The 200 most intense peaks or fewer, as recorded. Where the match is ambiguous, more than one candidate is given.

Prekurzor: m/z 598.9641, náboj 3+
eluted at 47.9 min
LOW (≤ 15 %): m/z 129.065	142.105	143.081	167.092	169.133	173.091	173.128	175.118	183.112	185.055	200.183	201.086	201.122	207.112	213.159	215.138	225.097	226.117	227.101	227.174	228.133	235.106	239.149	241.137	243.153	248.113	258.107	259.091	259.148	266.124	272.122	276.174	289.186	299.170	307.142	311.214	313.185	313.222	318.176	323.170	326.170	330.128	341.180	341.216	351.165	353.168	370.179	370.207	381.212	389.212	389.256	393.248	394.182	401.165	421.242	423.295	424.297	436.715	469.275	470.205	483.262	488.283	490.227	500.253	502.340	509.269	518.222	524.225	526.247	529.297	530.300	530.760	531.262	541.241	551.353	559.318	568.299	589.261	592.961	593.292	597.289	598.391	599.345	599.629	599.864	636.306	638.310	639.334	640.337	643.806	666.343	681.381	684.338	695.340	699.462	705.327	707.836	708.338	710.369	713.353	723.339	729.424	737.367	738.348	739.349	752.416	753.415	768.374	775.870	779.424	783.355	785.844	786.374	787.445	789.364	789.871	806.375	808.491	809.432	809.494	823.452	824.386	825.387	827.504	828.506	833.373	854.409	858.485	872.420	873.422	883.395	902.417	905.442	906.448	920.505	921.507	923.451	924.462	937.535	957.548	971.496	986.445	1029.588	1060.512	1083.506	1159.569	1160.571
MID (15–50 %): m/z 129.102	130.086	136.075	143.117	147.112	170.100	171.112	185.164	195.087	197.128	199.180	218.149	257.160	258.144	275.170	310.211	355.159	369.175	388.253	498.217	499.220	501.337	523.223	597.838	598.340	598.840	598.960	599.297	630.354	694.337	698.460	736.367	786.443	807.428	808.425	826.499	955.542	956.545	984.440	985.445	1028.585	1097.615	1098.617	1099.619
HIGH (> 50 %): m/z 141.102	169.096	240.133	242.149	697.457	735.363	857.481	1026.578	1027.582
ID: HGAGAEISTVHPEQYAK
Match confidence: 99%
Could also be: none close
Chemical formula: C78H119N23O26
Calculated monoisotopic mass: 1793.8697 Da
Error: +0.5 ppm
Share of listed intensity explained: 22%
Bond coverage: 14 of 16
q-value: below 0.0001
From protein: Phosphatidylinositol 5-phosphate 4-kinase type-2 gamma (PIP4K2C, A0A671YF26)
Taxon: Sparus aurata
Observed mass: 1793.870 Da
Residues the ladder does not order: H1-G2, G4-A5
Peak identities: y1-H2O at 129.102, y1-NH3 at 130.086, Imm-Y at 136.075, y1 at 147.112, a2 at 167.092, b2 at 195.087, y2-NH3 at 201.122, y2 at 218.149, b3-H2O at 248.113, b3 at 266.124, b8-H2O 2+ at 353.168, y3 at 381.212, b5 at 394.182, y7 2+ at 436.715, y4 at 509.269, b6 at 523.223, b6 isotope at 524.225, b11 2+ at 530.760, b11 2+ isotope at 531.262, precursor-H2O 3+ at 592.961, precursor-H2O 3+ isotope at 593.292, precursor 3+ at 598.960, precursor 3+ isotope at 599.297, precursor 3+ 2nd isotope at 599.629, b7 at 636.306, y5 at 638.310, b13 2+ at 643.806, a8 at 695.340, b8-H2O at 705.327, b14 2+ at 707.836, b14 2+ isotope at 708.338, b8 at 723.339, y6 at 735.363, y6 isotope at 736.367, y6 2nd isotope at 737.367, b15 2+ at 789.364, b15 2+ isotope at 789.871, b9-H2O at 806.375, b9 at 824.386, b9 isotope at 825.387, y7-H2O at 854.409, y7 at 872.420, y7 isotope at 873.422, b10-H2O at 905.442, b10-H2O isotope at 906.448, b10 at 923.451, b10 isotope at 924.462, y8 at 971.496, b11 at 1060.512, y10 at 1159.569, y10 isotope at 1160.571
Likely also present: IVTDNLAYC[Carbamidomethyl]K (2+, m/z 598.80): b2 at 213.159, y2 at 307.142, y3 at 470.205, y4 at 541.241, y7 at 883.395, y8 at 984.440, y9 at 1083.506

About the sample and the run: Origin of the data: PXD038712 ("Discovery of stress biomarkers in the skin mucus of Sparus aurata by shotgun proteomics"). The sample was obtained from Sparus aurata. Recorded for this sample: material: skin mucus; treatment: hypoxia. Peptides were generated by digestion with trypsin. What were the spectra measured on? Q Exactive.